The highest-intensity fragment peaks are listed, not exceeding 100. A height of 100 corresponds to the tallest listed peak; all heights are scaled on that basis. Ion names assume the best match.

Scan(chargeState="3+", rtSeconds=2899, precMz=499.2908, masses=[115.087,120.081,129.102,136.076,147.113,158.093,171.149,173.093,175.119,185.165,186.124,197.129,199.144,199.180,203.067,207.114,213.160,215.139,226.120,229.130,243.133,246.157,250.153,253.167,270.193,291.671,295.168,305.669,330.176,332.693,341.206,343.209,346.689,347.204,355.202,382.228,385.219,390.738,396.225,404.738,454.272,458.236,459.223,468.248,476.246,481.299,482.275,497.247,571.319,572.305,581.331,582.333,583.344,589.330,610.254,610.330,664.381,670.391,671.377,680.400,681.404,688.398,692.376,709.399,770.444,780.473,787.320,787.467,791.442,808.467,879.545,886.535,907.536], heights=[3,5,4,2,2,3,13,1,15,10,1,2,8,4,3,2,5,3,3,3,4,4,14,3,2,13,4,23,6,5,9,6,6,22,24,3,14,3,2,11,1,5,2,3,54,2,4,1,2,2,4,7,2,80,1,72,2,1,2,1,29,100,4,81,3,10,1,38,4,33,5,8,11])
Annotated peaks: 175.119 y1 +R, 246.157 y2 +A, 347.204 y3 +T, 476.246 y4 +E, 589.330 y5 +L, 295.168 y5²⁺, 688.398 y6 +V, 787.467 y7 +V, 886.535 y8 +V, 270.193 b2 +LR, 385.219 b3 +D, 482.275 b4 +P, 610.330 b5 +Q, 305.669 b5²⁺, 709.399 b6 +V, 355.202 b6²⁺, 808.467 b7 +V, 404.738 b7²⁺, 907.536 b8 +V, 454.272 b8²⁺, 158.093 y1-NH3, 229.130 y2-NH3, 330.176 y3-NH3, 458.236 y4-H2O, 459.223 y4-NH3, 571.319 y5-H2O, 572.305 y5-NH3, 670.391 y6-H2O, 671.377 y6-NH3, 770.444 y7-NH3, 253.167 b2-NH3, 692.376 b6-NH3, 346.689 b6-NH3²⁺, 791.442 b7-NH3, 396.225 b7-NH3²⁺, 582.333 a5, 681.404 a6, 780.473 a7, 879.545 a8, 171.149 int(VV-CO), 173.093 int(TA), 185.165 int(VL-CO), 199.144 int(VV), 213.160 int(VL), 215.139 int(LE-CO), 226.120 int(PQ), 243.133 int(LE), 497.247 int(RDPQ)
Top hit: LRDPQVVVLETAR
Est. probability: 99%
Mods: none | Calculated mass: 1494.8518 Da | Precursor mass error: -0.8 ppm | Bonds covered: 11 of 12 | Protein: Inositol 2-dehydrogenase (iolG, A1B2N1) | Precursor neutral mass: 1494.851 Da | Residues the ladder does not order: L1-R2

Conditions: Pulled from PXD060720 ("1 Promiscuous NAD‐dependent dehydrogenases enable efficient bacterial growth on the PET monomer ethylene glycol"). The biological source of the sample is Paracoccus denitrificans SD1. The digesting enzyme was trypsin. The mass spectrometer used was Orbitrap Exploris 480, with HCD as the fragmentation method.